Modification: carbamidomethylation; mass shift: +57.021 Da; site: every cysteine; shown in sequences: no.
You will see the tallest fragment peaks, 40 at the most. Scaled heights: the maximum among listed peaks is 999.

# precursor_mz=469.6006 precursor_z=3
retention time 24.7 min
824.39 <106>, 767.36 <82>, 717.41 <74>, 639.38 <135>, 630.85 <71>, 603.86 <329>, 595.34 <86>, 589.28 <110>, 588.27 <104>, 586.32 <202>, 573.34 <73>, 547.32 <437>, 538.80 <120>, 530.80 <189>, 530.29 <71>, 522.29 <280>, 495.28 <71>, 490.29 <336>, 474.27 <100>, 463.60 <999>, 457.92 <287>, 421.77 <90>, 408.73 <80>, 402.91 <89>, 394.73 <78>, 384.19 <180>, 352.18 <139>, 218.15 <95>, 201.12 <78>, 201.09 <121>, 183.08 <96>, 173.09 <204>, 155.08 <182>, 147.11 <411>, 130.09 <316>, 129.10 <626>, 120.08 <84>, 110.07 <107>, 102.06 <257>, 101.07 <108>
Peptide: EALNHRIVQQAK
ID confidence: 99%
Elemental formula: C60H103N21O18 | Precursor mass error: +0.7 ppm | Cleavages seen: 9 of 11 | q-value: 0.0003 | From protein: Unconventional myosin-Va (MYO5A, Q9Y4I1) | Location: 1039-1050 | Protein's organism: Homo sapiens | Neutral mass: 1405.780 Da
Fragment annotation: 101.07: imm(Q), 102.06: a1, 110.07: imm(H), 129.10: y1-H2O, 130.09: y1-NH3, 147.11: y1, 173.09: a2, 183.08: b2-H2O, 201.09: b2, 201.12: y2-NH3, 218.15: y2, 352.18: b6-H2O²⁺, 402.91: y10³⁺, 408.73: b7-H2O²⁺, 421.77: y7²⁺, 463.60: p-H2O³⁺, 474.27: y4, 490.29: y8²⁺, 522.29: b9-H2O²⁺, 538.80: y9-NH3²⁺, 547.32: y9²⁺, 573.34: y5, 586.32: b10-H2O²⁺, 595.34: y10-NH3²⁺, 603.86: y10²⁺, 630.85: b11²⁺, 639.38: y11²⁺

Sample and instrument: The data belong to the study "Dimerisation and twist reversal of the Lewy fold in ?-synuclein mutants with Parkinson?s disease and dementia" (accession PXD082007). Source organism: Homo sapiens. Sarkosyl-insoluble pellets dissolved in hexafluoroisopropanol, dried, reduced/alkylated in urea, digested with Lys-C then trypsin, desalted on C18/Poros R3 stage tips; label-free LC-MS/MS on Q Exactive Plus Orbitrap. Experimental condition: material: brain; extract: sarkosyl-insoluble fraction; method: label-free LC-MS/MS, Q Exactive Plus. The peptides result from digestion with trypsin. Dissociation method: HCD.